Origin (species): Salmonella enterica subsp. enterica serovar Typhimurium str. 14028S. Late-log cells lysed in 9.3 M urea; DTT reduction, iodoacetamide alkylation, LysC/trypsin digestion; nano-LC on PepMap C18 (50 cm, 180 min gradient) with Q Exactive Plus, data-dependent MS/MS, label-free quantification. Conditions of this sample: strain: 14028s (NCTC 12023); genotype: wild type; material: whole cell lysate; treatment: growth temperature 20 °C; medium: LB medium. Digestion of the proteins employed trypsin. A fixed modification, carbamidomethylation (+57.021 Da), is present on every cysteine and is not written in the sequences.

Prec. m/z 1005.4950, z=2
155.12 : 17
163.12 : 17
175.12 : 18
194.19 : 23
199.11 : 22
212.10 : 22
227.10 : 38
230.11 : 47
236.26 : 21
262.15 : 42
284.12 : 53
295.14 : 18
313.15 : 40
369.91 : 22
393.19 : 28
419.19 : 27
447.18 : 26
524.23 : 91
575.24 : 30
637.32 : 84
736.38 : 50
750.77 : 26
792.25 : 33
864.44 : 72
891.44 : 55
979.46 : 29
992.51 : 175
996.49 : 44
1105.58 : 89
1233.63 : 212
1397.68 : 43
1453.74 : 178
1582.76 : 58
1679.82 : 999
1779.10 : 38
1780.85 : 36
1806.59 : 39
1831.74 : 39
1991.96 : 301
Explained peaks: 175.12 = y1, 262.15 = y2, 393.19 = y3, 524.23 = y4, 637.32 = y5, 736.38 = y6, 864.44 = y7, 992.51 = y8, 1105.58 = y9, 1233.63 = y10, 1453.74 = y12, 1582.76 = y13, 1679.82 = y14, 1780.85 = y15, 230.11 = b2, 212.10 = b2-H2O, 313.15 = b3-H2O, 996.49 = prec-H2O++, 199.11 = internal TP, 227.10 = internal PE, 284.12 = internal PEG, 575.24 = internal PEGYQ
Hits:
  QTTPEGYQLQQVLMMSR (prob. 0.99)
PTMs: none | Calculated monoisotopic mass: 2008.9710 Da | Explained intensity: 76% | Bonds covered: 14 of 16